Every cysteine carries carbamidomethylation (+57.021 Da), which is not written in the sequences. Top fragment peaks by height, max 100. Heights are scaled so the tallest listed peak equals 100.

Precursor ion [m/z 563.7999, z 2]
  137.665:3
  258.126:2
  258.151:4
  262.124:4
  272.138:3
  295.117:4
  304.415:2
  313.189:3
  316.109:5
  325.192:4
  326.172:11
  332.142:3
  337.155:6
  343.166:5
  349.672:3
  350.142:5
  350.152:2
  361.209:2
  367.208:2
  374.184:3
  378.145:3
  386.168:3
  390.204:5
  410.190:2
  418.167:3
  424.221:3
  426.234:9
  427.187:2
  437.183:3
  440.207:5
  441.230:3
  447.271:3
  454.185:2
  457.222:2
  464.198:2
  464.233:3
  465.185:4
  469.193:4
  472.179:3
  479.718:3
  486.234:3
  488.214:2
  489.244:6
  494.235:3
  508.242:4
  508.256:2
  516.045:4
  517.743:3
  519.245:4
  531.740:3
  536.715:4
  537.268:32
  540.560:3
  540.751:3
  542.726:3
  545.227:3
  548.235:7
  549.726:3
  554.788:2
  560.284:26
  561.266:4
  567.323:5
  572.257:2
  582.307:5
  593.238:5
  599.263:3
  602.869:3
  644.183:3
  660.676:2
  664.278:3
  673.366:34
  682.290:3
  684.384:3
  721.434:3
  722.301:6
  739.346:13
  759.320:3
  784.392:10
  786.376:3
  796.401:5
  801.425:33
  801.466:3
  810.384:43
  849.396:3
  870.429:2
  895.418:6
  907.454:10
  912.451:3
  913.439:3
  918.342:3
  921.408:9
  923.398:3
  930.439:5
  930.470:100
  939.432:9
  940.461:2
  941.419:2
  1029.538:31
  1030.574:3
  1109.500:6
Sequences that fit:
#1 PVEQIAENAR (confident)
PTMs: none; Monoisotopic mass: 1125.5778 Da; Precursor mass error: +6.6 ppm; Backbone bonds with an ion: 6 of 9; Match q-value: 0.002; Observed mass: 1125.585 Da; Order taken from the database: E7-R10
Ions assigned:
930.470	y8
673.366	y6
801.425	y7
1029.538	y9
560.284	y5
326.172	b3
784.392	y7-NH3
489.244	y4
567.323	b5
913.439	y8-NH3
313.189	internal QIA
912.451	y8-H2O
386.168	internal AENA
457.222	y8-NH3^2+
554.788	p-H2O^2+

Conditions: Proteolytic enzyme: trypsin. Instrument for these spectra: timsTOF Pro.